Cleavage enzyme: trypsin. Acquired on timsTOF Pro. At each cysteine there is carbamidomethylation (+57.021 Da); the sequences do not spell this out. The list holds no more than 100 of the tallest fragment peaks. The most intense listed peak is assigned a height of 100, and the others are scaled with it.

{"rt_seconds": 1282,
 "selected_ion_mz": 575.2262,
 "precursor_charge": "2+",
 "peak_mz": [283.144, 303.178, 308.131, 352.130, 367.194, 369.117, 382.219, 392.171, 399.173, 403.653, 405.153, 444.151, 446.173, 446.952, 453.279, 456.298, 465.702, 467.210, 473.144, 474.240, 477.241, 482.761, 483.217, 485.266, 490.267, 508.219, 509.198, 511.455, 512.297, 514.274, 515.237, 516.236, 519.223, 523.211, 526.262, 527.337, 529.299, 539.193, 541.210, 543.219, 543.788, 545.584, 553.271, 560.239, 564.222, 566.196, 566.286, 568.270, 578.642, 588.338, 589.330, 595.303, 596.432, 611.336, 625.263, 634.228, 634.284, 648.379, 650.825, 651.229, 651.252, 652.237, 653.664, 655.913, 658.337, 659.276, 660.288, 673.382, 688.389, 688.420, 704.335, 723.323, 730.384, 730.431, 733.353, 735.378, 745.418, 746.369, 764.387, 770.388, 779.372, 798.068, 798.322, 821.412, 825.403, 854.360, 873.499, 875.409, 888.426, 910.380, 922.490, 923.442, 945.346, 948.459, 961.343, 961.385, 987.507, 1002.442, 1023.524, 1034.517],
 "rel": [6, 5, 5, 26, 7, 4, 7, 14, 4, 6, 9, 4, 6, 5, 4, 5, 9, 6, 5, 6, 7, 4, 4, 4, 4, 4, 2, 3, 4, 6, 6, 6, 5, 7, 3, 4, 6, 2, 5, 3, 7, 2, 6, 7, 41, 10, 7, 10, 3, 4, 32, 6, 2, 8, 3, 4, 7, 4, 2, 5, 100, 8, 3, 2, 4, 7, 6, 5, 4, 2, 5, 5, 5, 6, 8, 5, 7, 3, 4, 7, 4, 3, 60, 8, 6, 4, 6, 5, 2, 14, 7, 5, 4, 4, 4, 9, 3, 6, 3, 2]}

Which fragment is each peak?
392.171 is y3 +GCR, 564.222 is y5 +GD, 651.252 is y6 +S, 798.322 is y7 +F, 961.385 is y8 +Y, 352.130 is b3 +GMY, 634.228 is y6-NH3

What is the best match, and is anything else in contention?
GMYFSGDGCR - near certain